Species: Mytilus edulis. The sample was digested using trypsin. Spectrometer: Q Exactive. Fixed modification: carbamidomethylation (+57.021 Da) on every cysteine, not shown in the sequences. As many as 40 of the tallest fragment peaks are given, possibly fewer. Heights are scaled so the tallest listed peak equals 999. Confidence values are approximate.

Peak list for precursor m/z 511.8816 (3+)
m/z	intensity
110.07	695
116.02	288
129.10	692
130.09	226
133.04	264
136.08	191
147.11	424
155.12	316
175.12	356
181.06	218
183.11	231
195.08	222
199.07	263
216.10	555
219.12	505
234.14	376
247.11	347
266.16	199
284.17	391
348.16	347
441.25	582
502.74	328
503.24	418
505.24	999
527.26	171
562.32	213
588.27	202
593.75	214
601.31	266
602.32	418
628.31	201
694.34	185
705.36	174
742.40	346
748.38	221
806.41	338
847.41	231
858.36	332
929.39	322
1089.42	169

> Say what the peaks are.
147.11 = y1; 284.17 = y2; 527.26 = y4; 628.31 = y5; 858.36 = y7; 929.39 = y8; 1089.42 = y9; 593.75 = y10++; 247.11 = b2; 348.16 = b3; 129.10 = y1-H2O; 130.09 = y1-NH3; 266.16 = y2-H2O; 183.11 = b2-CH4SO; 219.12 = a2; 110.07 = Imm-H; 133.04 = Imm-C(cam)

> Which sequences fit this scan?
M[+15.9949]VTPCADDTDQHK [secure]

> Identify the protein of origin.
Integrin alpha-2 domain-containing protein (MEDL_40391, A0A8S3T9D7), residues 159 to 171.

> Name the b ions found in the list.
b2 and b3.